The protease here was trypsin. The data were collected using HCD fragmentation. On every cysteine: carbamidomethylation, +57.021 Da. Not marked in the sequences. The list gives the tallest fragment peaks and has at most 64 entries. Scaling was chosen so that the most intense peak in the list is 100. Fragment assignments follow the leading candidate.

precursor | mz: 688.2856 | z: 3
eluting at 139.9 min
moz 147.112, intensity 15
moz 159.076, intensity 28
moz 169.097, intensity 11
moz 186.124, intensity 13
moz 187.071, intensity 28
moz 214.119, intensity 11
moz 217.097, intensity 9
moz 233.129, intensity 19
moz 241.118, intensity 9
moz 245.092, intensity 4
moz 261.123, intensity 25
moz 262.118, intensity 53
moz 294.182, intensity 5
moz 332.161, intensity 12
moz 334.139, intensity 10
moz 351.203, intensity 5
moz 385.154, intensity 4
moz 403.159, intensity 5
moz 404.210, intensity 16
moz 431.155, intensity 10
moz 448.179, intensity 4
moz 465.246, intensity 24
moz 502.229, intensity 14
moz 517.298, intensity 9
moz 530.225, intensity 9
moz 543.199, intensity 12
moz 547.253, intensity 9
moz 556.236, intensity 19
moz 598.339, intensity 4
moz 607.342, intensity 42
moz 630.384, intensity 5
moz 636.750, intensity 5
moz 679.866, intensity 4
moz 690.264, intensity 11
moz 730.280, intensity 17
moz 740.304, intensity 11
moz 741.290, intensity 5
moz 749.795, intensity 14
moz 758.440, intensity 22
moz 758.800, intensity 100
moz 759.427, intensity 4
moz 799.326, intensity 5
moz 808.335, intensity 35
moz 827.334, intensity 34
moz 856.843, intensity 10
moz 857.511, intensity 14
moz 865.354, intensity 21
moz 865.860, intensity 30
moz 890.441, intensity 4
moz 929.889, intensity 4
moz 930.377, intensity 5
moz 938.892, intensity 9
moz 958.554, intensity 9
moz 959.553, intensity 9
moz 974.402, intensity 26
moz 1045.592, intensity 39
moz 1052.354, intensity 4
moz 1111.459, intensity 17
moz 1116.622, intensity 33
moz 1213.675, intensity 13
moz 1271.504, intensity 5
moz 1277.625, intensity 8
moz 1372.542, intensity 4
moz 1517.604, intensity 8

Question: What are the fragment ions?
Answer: {"147.112": "y1 +K", "294.182": "y2 +F", "351.203": "y3 +G", "465.246": "y4 +N", "233.129": "y4²⁺", "740.304": "y6 +CD", "827.334": "y7 +S", "974.402": "y8 +F", "1111.459": "y9 +H", "556.236": "y9²⁺", "1271.504": "y10 +C", "1372.542": "y11 +T", "758.800": "y13²⁺ +GS", "808.335": "y14²⁺ +V", "865.354": "y15²⁺ +N", "938.892": "y16²⁺ +F", "187.071": "b2 +GE", "334.139": "b3 +F", "448.179": "b4 +N", "547.253": "b5 +V", "749.795": "y13-H2O²⁺", "799.326": "y14-H2O²⁺", "856.843": "y15-NH3²⁺", "929.889": "y16-H2O²⁺", "930.377": "y16-NH3²⁺", "431.155": "b4-NH3", "530.225": "b5-NH3", "159.076": "a2", "186.124": "internal NV-CO", "214.119": "internal NV", "262.118": "internal FN", "865.860": "y15²⁺+i"}

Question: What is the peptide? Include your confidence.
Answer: GEFNVGSTCHFSCDNGFK
Certainty: very high, 99%
Runners-up: none close

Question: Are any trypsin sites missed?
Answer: The peptide contains none.

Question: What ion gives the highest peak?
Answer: It is y13²⁺ at m/z 758.800: the last 13 residues (GSTCHFSCDNGFK), charge 2+.

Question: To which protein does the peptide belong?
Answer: P-selectin (SELP, P16109), residues 590 to 607.

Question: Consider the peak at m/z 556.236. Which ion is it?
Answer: m/z 556.236 is identified as y9²⁺, representing the last 9 residues (HFSCDNGFK), charge 2+.